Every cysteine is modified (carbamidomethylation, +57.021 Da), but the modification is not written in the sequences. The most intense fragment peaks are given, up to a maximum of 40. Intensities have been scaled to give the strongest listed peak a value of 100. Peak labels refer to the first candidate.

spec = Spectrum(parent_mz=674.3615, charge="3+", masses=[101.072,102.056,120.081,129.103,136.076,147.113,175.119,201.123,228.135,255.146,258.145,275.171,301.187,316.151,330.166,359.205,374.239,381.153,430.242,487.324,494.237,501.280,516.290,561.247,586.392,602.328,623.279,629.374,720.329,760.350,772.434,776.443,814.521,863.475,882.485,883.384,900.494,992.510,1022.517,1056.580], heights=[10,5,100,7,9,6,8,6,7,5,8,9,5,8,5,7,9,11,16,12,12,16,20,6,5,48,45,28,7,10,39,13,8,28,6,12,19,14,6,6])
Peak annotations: 175.119: y1 +R, 359.205: y3 +SP, 430.242: y4 +A, 501.280: y5 +A, 602.328: y6 +T, 772.434: y8 +GI, 900.494: y9 +Q, 1056.580: y11 +GV, 201.123: b2 +VT, 316.151: b3 +D, 1022.517: b9, 255.146: y2-NH3, 882.485: y9-H2O, 228.135: int. VQ, 330.166: int. TDL, 101.072: immonium Q, 102.056: immonium E, 120.081: immonium F
Peptide: VTDLLEFFGVQGITAASPR (almost certain, 99%)
Molecular formula: C92H145N23O28
Theoretical neutral mass: 2020.0629 Da
Error: -0.1 ppm
Matched intensity: 53%
Bonds covered: 11 of 18
Organism: Trypanosoma brucei
Neutral mass: 2020.063 Da
Order not fixed by the main ion series: V1-T2, L4-F8, G12-I13, S17-P18

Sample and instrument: In terms of species, the sample is from Trypanosoma brucei. Conditions of this sample: material: cells; time: bloodstream form. Peptides were produced with trypsin as the protease. Acquisition was done on Q Exactive. Fragments with a clear isotope pattern were recalculated as singly charged ions.